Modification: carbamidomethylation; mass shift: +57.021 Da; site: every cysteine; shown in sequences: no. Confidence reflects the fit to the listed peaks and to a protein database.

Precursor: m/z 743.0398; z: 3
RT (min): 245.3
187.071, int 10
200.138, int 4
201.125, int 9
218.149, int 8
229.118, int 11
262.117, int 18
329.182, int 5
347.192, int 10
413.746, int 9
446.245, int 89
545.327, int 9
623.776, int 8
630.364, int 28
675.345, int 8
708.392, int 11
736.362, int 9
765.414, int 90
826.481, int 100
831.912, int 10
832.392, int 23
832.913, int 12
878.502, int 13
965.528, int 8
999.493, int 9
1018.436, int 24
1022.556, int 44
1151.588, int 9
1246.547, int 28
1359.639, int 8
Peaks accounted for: y2-H2O 200.138; y2-NH3 201.125; y2 218.149; b2 262.117; y3-H2O 329.182; y3 347.192; y5 545.327; b6 675.345; y6 708.392; y7 765.414; y8 878.502; y9 965.528; y10 1022.556; y11 1151.588
Match: FNLNSVLCGAEGSLGYVVEAK
Certainty: 99%
Mods: only the fixed ones; Error: -0.7 ppm; Matched intensity: 39%; Bond coverage: 11 of 20; Protein: D-2-hydroxyglutarate dehydrogenase (ydiJ, Q88EH0); Organism: Pseudomonas putida; Residues whose order the peaks leave open: F1-N2, L3-V6, L7-A10, A20-K21

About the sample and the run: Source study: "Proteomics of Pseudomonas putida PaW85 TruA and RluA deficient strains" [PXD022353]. The sample analysed here came from Pseudomonas putida KT2440. Sample conditions: strain: PaW85 (KT2440 isogenic); material: whole cells; genotype: wild type; medium: M9 glucose + casamino acids; time: mid-log phase. Enzyme used for proteolysis: trypsin. These spectra were measured on LTQ Orbitrap XL.